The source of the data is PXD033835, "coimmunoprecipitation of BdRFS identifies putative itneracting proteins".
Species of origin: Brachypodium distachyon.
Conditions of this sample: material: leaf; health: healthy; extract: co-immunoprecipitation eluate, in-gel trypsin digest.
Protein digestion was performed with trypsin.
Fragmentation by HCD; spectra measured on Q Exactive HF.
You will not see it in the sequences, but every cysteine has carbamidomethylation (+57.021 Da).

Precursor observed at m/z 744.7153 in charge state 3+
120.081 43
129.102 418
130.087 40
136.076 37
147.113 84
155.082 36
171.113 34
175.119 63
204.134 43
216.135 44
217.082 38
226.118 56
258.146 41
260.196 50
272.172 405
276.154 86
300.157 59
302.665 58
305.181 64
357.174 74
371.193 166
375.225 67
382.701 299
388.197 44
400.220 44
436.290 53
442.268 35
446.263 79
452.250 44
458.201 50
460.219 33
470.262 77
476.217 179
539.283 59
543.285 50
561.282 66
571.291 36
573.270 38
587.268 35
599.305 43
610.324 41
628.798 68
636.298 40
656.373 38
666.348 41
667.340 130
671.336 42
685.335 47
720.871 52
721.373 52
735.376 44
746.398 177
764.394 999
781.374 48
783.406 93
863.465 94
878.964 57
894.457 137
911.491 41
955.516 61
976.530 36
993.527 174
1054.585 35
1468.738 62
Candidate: KSEMPPLKDDDLVPGASFTGK
ID confidence: 0.99
Calculated mass: 2231.1144 Da
Precursor error: +4.3 ppm
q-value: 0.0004
From protein: Elongation factor Ts, mitochondrial (LOC100836461, I1HXX8)
Protein positions: 117-137
Measured neutral mass: 2231.124 Da
What each peak is:
ion	m/z
immonium F	120.081
y(1)-H2O	129.102
y(1)-NH3	130.087
y(1)	147.113
PG internal	155.082
y(2)	204.134
b(2)	216.135
SE internal	217.082
PGA internal	226.118
y(3)	305.181
y(8)(2+)	382.701
PPLK internal	436.290
y(4)	452.250
b(4)-H2O	458.201
PGASF internal	460.219
b(4)	476.217
y(5)	539.283
b(5)	573.270
y(6)	610.324
b(11)(2+)	628.798
PPLKDD internal	666.348
y(7)	667.340
b(12)(2+)	685.335
y(8)	764.394
b(7)	783.406
y(9)	863.465
y(17)(2+)	878.964
b(13)	1468.738